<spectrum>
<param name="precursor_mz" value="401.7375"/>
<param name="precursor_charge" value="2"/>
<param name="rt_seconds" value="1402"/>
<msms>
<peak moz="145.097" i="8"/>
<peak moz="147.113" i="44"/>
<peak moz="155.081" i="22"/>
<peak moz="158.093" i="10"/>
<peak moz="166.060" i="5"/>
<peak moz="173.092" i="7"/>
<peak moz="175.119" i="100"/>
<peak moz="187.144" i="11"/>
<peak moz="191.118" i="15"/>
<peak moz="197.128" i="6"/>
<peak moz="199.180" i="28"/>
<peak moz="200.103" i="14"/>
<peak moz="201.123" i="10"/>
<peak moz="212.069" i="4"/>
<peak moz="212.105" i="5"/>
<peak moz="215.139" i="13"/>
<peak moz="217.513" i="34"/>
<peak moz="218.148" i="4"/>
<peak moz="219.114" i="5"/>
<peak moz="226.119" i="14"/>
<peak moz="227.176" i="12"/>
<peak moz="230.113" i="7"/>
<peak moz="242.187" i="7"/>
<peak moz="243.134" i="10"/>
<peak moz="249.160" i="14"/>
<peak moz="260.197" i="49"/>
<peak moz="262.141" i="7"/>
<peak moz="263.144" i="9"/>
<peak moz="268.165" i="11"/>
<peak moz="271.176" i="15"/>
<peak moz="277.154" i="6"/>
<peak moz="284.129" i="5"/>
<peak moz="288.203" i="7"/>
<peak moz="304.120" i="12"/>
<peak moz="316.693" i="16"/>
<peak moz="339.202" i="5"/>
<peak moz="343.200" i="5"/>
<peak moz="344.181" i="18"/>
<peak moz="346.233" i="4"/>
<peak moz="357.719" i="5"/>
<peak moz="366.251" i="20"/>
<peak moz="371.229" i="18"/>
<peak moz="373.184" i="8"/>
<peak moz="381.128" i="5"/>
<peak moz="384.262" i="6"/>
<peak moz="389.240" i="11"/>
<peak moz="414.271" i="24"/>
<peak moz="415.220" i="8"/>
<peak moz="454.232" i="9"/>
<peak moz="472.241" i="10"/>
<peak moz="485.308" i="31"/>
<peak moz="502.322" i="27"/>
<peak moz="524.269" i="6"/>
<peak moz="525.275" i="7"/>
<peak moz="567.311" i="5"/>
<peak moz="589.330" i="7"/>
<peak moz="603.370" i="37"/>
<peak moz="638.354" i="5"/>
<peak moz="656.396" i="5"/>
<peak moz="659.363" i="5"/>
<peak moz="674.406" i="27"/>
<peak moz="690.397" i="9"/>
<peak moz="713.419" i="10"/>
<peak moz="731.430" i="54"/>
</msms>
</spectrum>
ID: AGATLEIK
Reliability: secure, 99%
Not ruled out: n/a
Modified residues: none
Formula: C35H63N9O12
Calculated mass: 801.4596 Da
Precursor error: +1.0 ppm
Matched intensity: 37%
Cleavages seen: 7 of 7
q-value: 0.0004
Observed mass: 801.460 Da
Order not fixed by the main ion series: none
Interpreted peaks: y(1) at 147.11 | b(3) at 200.10 | internal GAT-H2O at 212.11 | internal GAT at 230.11 | y(2)-H2O at 242.19 | y(2) at 260.20 | internal GATL at 343.20 | internal TLE at 344.18 | y(3)-H2O at 371.23 | y(3) at 389.24 | internal ATLE at 415.22 | y(4) at 502.32 | y(5) at 603.37 | b(7)-H2O at 638.35 | y(6)-H2O at 656.40 | y(6) at 674.41 | y(7)-H2O at 713.42 | y(7) at 731.43

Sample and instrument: Sample species: Bos taurus. Experimental condition: material: anterior pituitary; treatment: high plane of nutrition; time: 21 weeks of age. Protease: trypsin. Measured on Q Exactive HF (HCD).